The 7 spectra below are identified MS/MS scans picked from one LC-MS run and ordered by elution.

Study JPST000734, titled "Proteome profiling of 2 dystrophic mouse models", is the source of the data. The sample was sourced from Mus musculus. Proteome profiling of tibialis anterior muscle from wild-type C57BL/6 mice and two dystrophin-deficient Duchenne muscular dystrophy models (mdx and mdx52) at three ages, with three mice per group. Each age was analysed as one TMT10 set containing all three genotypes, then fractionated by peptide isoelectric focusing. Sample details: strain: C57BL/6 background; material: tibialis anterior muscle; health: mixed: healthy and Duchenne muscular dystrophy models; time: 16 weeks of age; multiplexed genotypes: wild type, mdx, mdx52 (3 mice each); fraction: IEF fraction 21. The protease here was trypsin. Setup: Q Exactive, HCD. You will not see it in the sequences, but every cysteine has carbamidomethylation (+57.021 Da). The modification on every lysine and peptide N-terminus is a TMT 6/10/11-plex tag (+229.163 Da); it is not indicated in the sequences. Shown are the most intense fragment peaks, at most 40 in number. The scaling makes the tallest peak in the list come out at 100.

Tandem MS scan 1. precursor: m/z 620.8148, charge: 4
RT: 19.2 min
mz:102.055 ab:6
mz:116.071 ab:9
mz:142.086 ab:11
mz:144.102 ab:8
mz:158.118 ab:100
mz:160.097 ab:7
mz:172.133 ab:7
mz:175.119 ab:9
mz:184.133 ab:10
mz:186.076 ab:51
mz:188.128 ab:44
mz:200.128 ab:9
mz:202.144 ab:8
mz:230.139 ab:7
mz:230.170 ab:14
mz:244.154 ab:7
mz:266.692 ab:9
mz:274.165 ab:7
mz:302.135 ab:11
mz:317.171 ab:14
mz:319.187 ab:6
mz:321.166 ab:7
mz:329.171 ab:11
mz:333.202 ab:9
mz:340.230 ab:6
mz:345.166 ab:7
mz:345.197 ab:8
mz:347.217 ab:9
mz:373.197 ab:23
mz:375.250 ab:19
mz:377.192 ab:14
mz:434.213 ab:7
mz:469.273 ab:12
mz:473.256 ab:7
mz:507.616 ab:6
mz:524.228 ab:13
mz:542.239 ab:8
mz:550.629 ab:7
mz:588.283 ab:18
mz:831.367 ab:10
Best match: DQDQDEDEEEKEKR
ID confidence: 0.99
Next best: none
Theoretical neutral mass: 2479.2283 Da; Share of listed intensity explained: 20%; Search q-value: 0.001; Protein: General transcription factor IIF subunit 1 (Gtf2f1, Q3THK3); Order not fixed by the main ion series: Q4-D5, K11-E12
Identified fragments: y1 +R at 175.119, y2++ +K at 266.692, y4+++ +KE at 340.230, y7+++ +EEE at 469.273, y8+++ +D at 507.616, y9+++ +E at 550.629, b1 +D at 345.197, b2 +Q at 473.256, b3 +D at 588.283, b5 +QD at 831.367, immonium E at 102.055, intact tag at 230.170

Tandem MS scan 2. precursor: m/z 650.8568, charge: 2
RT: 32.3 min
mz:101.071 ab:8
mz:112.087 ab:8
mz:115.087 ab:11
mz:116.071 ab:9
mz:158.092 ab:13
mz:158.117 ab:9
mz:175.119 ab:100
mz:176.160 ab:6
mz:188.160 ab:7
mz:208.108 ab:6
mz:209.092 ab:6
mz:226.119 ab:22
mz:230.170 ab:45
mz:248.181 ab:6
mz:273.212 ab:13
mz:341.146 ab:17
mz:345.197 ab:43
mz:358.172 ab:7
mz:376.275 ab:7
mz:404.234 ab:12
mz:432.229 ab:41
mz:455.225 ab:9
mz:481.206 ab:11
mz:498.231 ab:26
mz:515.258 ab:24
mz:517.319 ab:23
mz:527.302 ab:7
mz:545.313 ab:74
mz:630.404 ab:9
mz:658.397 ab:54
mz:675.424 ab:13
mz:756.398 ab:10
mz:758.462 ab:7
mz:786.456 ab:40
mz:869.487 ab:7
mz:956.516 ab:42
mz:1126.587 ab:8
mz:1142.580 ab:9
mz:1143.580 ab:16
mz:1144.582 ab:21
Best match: DSLIQPQDR
ID confidence: 0.99
Next best: none
Theoretical neutral mass: 1299.6986 Da; Share of listed intensity explained: 80%; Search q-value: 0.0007; Protein: Inner nuclear membrane protein Man1 (Lemd3, Q9WU40); Order not fixed by the main ion series: P6-D8
Identified fragments: y1 +R at 175.119, y4 +PQD at 515.258, y6 +IQ at 756.398, y7 +L at 869.487, y8 +S at 956.516, b1 +D at 345.197, b2 +S at 432.229, b3 +L at 545.313, b4 +I at 658.397, b5 +Q at 786.456, b8 +PQD at 1126.587, y1-NH3 at 158.092, y4-NH3 at 498.231, b3-H2O at 527.302, a2 at 404.234, a3 at 517.319, a4 at 630.404, a5 at 758.462, internal-QP at 226.119, internal-PQD at 341.146, immonium Q at 101.071, immonium R-NH3 at 112.087, intact tag at 230.170

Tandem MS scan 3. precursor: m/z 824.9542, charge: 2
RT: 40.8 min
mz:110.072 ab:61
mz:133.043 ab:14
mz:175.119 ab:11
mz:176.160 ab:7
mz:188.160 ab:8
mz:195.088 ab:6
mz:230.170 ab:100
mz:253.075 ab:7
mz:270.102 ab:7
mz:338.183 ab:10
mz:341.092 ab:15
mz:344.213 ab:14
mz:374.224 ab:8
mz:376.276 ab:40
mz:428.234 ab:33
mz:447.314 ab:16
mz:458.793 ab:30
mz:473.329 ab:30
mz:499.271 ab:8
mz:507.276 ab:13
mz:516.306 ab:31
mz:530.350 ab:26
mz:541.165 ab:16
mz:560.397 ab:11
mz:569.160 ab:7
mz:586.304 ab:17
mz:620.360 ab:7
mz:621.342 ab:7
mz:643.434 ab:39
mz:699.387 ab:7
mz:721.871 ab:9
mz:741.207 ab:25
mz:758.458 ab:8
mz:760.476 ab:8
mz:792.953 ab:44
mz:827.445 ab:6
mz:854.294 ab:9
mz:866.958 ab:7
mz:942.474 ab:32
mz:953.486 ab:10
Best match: M(ox)DASIQDLGPK
ID confidence: 0.99
Next best: none
Theoretical neutral mass: 1647.8908 Da; Share of listed intensity explained: 51%; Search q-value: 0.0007; Protein: TBC1 domain family member 24 (Tbc1d24, Q3UUG6); Order not fixed by the main ion series: M1-Q6
Identified fragments: y1 +K at 376.276, y2 +P at 473.329, y3 +G at 530.350, y4 +L at 643.434, y5 +D at 758.458, b2-CH4SO at 428.234, b3-CH4SO at 499.271, b4-CH4SO at 586.304, b5-CH4SO at 699.387, b6-CH4SO at 827.445, b7-CH4SO at 942.474, prec-CH4SO++ at 792.953, intact tag at 230.170

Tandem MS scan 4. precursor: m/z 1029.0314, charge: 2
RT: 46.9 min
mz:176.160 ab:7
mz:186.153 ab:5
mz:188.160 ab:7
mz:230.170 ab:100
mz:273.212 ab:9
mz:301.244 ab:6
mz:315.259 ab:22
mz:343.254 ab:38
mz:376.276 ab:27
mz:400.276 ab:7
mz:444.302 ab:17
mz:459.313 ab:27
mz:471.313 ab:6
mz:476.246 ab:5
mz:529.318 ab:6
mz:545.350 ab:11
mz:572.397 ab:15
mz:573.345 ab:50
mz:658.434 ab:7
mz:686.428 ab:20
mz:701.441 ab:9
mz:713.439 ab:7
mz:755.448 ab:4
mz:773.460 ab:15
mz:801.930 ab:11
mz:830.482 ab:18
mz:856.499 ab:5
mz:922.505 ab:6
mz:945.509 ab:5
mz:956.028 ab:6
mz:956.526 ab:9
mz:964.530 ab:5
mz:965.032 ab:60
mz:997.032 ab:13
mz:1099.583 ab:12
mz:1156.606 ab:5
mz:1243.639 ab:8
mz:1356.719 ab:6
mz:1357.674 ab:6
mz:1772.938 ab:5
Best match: LTELSM(ox)QDEELM(ox)K
ID confidence: 0.99
Next best: none
Theoretical neutral mass: 2056.0474 Da; Share of listed intensity explained: 69%; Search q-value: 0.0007; Protein: Mitochondrial import inner membrane translocase subunit Tim10 (Timm10, P62073); Order not fixed by the main ion series: M6-M12
Identified fragments: y1 +K at 376.276, b1 +L at 343.254, b2 +T at 444.302, b3 +E at 573.345, b4 +L at 686.428, b5 +S at 773.460, y2-CH4SO at 459.313, y3-CH4SO at 572.397, y4-CH4SO at 701.441, y5-CH4SO at 830.482, y6-CH4SO at 945.509, b5-H2O at 755.448, b6-CH4SO at 856.499, b8-CH4SO at 1099.583, b10-CH4SO at 1357.674, a1 at 315.259, a3 at 545.350, a4 at 658.434, prec-CH4SO++ at 997.032, intact tag at 230.170

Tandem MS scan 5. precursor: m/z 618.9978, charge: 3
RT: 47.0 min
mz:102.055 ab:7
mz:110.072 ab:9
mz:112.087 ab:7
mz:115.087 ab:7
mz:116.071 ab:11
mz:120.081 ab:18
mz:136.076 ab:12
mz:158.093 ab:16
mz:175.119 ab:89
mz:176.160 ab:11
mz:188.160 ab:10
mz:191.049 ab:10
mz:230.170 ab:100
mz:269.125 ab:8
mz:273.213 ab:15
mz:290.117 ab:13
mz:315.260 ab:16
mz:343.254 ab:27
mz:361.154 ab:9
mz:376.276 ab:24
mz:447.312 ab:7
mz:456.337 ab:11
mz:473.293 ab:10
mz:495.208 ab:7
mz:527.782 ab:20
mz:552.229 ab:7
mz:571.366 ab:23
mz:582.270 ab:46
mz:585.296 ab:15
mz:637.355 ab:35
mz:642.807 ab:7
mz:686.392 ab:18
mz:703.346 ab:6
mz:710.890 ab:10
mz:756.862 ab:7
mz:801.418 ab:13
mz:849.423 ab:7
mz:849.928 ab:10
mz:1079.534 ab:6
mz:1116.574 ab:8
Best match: LLDDDKDFMER
ID confidence: 0.90
Next best: none
Theoretical neutral mass: 1853.9599 Da; Share of listed intensity explained: 72%; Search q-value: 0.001; Protein: AP-5 complex subunit mu-1 (Ap5m1, Q8BJ63); Order not fixed by the main ion series: K6-D7, M9-E10
Identified fragments: y1 +R at 175.119, y4 +FME at 582.270, y6++ +KD at 527.782, y7++ +D at 585.296, y8++ +D at 642.807, y10++ +LD at 756.862, b1 +L at 343.254, b2 +L at 456.337, b3 +D at 571.366, b4 +D at 686.392, b5 +D at 801.418, b7++ +KD at 637.355, b8++ +F at 710.890, y1-NH3 at 158.093, a1 at 315.260, internal-DK at 473.293, internal-DDDK at 703.346, immonium E at 102.055, immonium R-NH3 at 112.087, immonium F at 120.081, intact tag at 230.170

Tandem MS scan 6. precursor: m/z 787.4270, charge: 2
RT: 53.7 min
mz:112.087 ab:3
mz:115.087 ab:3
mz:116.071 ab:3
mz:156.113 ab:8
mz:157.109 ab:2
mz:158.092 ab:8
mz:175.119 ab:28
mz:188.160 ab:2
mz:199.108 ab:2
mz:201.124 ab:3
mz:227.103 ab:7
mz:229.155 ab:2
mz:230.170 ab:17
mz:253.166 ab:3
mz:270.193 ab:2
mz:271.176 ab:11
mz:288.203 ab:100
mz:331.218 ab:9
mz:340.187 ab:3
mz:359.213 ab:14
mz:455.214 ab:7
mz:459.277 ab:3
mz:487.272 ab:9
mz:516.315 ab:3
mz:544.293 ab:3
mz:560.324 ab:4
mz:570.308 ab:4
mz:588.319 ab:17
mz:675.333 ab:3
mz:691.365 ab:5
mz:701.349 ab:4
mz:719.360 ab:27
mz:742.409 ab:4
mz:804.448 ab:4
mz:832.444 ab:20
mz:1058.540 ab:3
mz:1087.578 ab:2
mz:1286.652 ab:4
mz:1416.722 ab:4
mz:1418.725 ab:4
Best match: EQTMLPELDLR
ID confidence: 0.99
Next best: none
Theoretical neutral mass: 1572.8384 Da; Share of listed intensity explained: 91%; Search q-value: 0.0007; Protein: Titin (Ttn, A2ASS6); Order not fixed by the main ion series: P6-E7, L8-D9
Identified fragments: y1 +R at 175.119, y2 +L at 288.203, y4 +LD at 516.315, y6 +PE at 742.409, y9 +TML at 1087.578, y9++ at 544.293, b1 +E at 359.213, b2 +Q at 487.272, b3 +T at 588.319, b4 +M at 719.360, b5 +L at 832.444, b7 +PE at 1058.540, b9 +LD at 1286.652, y1-H2O at 157.109, y1-NH3 at 158.092, y2-H2O at 270.193, y2-NH3 at 271.176, b3-H2O at 570.308, b4-H2O at 701.349, a1 at 331.218, a2 at 459.277, a3 at 560.324, a4 at 691.365, a5 at 804.448, internal-PE-CO at 199.108, internal-PE at 227.103, internal-LPE at 340.187, internal-PELD at 455.214, immonium R-NH3 at 112.087, intact tag at 230.170

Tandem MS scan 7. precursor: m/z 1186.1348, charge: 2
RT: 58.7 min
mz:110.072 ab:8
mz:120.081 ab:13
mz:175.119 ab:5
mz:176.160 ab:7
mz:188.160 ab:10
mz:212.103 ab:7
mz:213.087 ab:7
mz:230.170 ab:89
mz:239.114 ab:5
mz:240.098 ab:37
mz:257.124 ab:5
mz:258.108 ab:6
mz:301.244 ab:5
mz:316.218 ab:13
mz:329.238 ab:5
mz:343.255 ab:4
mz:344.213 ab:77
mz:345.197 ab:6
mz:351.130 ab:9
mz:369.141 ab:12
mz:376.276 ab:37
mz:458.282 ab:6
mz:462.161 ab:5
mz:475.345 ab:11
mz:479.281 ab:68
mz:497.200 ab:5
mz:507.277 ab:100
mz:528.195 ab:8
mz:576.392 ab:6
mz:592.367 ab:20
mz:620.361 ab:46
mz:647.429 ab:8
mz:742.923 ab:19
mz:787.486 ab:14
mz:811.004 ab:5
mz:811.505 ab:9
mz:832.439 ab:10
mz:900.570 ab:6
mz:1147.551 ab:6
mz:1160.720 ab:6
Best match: NYIPDEADFLLGM(ox)ATVK
ID confidence: 0.99
Next best: none
Theoretical neutral mass: 2370.2547 Da; Share of listed intensity explained: 75%; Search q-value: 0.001; Protein: Caspase-8 (Casp8, O89110); Order not fixed by the main ion series: P4-D5, E6-D8, F9-M13
Identified fragments: y1 +K at 376.276, y2 +V at 475.345, y3 +T at 576.392, y4 +A at 647.429, b1 +N at 344.213, b2 +Y at 507.277, b3 +I at 620.361, b5 +PD at 832.439, b8 +EAD at 1147.551, y6-CH4SO at 787.486, y7-CH4SO at 900.570, y9-CH4SO at 1160.720, a1 at 316.218, a2 at 479.281, a3 at 592.367, internal-PD at 213.087, internal-PDEAD at 528.195, immonium F at 120.081, intact tag at 230.170